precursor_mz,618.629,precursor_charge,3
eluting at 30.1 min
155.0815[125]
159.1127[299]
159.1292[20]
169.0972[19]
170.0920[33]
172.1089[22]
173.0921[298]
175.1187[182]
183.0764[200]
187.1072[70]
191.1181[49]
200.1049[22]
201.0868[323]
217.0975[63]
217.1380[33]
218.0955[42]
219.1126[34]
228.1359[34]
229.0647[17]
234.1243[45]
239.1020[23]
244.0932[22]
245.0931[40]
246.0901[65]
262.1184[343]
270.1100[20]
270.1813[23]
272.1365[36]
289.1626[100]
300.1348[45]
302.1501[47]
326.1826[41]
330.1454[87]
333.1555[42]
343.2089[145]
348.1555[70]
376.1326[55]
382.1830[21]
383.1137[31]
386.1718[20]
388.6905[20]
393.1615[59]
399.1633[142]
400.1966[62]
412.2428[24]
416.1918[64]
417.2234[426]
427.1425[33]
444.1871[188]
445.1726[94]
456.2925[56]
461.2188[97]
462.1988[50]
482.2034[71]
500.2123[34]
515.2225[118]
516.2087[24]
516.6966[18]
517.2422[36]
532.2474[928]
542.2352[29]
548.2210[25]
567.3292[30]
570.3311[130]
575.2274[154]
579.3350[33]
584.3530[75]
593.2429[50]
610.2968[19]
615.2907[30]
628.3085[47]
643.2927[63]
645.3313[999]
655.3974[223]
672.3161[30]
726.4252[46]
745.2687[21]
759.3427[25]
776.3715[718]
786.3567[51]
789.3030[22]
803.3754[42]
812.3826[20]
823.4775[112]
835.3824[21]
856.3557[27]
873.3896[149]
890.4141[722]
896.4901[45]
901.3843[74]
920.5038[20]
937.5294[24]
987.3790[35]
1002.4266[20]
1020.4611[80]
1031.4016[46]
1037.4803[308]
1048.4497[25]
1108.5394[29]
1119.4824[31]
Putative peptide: SVTDYAQQNPAAQIPAR and an aluminium ion in place of three protons (+23.958 Da), position not fixed by the fragments [40%]
Peaks accounted for:
175.1187	y(1)
343.2089	y(3)
172.1089	y(3)++
456.2925	y(4)
584.3530	y(5)
655.3974	y(6)
726.4252	y(7)
823.4775	y(8)
412.2428	y(8)++
937.5294	y(9)
187.1072	b(2)
427.1425	b(4)
789.3030	b(7)
1031.4016	b(9)
326.1826	y(3)-NH3
567.3292	y(5)-NH3
920.5038	y(9)-NH3
169.0972	b(2)-H2O
159.1127	a(2)

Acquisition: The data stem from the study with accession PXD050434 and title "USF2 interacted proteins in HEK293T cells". Taxon: Homo sapiens. Sample details: strain: HEK293T; material: cells; genotype: overexpression of GFP-USF2; treatment: GFP-Trap pull-down (bait GFP-USF2); extract: GFP-Trap eluate. The proteins were cleaved with trypsin. MS2 spectra: HCD, acquired on Orbitrap Exploris 240.